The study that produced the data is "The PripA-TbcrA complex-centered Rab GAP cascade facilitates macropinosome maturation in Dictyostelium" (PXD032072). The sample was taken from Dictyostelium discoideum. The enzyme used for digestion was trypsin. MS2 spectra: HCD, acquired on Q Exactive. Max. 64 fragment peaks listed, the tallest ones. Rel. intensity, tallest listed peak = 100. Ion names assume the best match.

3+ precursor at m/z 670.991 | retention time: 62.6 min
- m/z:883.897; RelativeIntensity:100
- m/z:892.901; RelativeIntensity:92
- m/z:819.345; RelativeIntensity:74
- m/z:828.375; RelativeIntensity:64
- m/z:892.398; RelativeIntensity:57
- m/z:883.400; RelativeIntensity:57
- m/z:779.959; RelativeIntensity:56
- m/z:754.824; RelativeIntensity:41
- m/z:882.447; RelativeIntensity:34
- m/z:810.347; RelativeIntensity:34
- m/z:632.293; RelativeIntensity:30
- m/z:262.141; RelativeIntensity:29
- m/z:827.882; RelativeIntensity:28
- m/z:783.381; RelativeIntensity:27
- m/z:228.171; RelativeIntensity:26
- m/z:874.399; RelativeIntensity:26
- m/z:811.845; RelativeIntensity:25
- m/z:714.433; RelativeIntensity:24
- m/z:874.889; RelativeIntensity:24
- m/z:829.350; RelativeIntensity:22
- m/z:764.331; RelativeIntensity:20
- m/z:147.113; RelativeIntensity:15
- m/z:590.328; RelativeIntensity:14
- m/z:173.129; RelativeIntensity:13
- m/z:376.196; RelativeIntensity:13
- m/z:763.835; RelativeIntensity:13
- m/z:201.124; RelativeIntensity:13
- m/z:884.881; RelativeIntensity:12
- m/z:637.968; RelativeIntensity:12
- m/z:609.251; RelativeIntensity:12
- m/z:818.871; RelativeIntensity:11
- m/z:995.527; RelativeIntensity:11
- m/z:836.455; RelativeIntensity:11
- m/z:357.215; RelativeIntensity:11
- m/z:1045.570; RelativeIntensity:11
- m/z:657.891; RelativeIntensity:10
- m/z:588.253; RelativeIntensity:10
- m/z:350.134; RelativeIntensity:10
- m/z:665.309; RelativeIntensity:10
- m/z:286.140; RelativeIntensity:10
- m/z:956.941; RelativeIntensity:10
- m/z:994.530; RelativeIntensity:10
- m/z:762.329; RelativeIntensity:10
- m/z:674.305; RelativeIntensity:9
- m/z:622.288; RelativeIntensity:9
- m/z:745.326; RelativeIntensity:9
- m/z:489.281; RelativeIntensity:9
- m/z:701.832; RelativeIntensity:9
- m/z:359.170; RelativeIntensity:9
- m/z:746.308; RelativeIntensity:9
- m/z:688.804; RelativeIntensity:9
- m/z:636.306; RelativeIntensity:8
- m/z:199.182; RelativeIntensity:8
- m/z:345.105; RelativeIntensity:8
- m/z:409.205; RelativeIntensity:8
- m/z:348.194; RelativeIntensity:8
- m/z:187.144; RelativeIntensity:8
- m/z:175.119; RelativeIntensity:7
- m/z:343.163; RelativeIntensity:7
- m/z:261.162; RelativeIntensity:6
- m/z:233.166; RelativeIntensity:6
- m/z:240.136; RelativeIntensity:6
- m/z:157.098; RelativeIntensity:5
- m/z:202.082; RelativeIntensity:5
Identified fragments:
ion	m/z
y1	147.113
b2	228.171
y2	262.141
int SLF	348.194
int EGY	350.134
b3	357.215
y3	409.205
b10^2	588.253
y16^3	637.968
parent-17^3	665.309
b12^2	701.832
b13^2	745.326
y14-18^2	818.871
y14^2	827.882
y7	836.455
y15-18^2	883.400
y15-17^2	883.897
y15^2	892.398
y15^2+i	892.901
Peptide: VKEGYFANIDINSLFDK with a calcium ion in place of two protons (+37.947 Da) (unlocalised) (high)
Protein: PH domain-containing protein DDB_G0275795 (DDB_G0275795, Q1ZXL0) | Protein positions: 770-786 | Measured neutral mass: 2009.951 Da